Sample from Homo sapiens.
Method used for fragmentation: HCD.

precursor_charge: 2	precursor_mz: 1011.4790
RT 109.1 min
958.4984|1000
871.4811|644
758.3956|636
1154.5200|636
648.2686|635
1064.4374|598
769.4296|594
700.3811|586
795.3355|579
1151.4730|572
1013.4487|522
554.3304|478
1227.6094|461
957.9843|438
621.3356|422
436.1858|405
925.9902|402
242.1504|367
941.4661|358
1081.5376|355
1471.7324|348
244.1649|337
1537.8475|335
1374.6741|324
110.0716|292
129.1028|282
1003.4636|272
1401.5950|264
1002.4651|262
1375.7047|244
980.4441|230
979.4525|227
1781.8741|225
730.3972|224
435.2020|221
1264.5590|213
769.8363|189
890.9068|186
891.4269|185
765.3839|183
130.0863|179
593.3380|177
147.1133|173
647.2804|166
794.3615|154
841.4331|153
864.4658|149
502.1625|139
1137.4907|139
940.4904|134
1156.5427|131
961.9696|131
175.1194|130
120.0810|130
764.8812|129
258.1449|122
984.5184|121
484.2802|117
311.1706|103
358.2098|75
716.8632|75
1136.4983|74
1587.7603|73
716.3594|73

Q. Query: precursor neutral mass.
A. Neutral mass = 2 × (m/z − 1.00728) = 2020.943 Da.

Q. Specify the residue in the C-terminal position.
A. Lysine, i.e. K.

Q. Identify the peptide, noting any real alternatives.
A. {"IQLEHHISPGDFPDC[Carbamidomethyl]Q[Deamidated]K": 0.90}

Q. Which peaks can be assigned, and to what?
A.
147.11	y1
436.19	y3
648.27	y5
795.34	y6
1064.44	y9
1151.47	y10
1264.56	y11
1401.60	y12
769.84	y13++
890.91	y15++
242.15	b2
484.28	b4
621.34	b5
758.40	b6
871.48	b7
958.50	b8
1227.61	b11
1374.67	b12
1471.73	b13
129.10	y1-H2O
130.09	y1-NH3
258.14	y2-H2O
940.49	b8-H2O
593.34	a5
730.40	a6
1002.47	precursor-H2O++
502.16	int(PDC[Carbamidomethyl]Q[Deamidated])
110.07	H immonium
120.08	F immonium